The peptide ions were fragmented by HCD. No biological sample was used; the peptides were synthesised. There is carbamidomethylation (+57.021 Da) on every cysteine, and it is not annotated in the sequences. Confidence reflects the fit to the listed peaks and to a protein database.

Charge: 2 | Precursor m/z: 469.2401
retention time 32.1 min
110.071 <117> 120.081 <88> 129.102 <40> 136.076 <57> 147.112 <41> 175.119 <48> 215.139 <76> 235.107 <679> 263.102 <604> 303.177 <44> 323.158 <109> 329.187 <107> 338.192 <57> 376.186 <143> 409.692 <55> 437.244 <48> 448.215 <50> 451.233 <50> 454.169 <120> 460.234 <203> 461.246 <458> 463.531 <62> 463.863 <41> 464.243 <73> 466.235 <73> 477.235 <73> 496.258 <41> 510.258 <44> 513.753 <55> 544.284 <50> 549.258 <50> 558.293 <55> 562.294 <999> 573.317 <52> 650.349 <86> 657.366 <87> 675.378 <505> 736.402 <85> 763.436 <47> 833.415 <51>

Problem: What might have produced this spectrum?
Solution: {"DFLTGTAGR": "very high, 99%"}

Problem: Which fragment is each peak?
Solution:
120.081,immonium F
175.119,y1
215.139,int(LT)
235.107,a2
263.102,b2
303.177,y3
329.187,y7-H2O++
338.192,y7++
376.186,b3
460.234,parent-H2O++
461.246,y5
477.235,b4
544.284,y6-H2O
562.294,y6
657.366,y7-H2O
675.378,y7

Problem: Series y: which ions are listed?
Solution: y1, y3, y5, y6 and y7.

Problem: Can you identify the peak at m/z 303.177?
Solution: m/z 303.177 represents y3, namely the last 3 residues (AGR), charge 1+.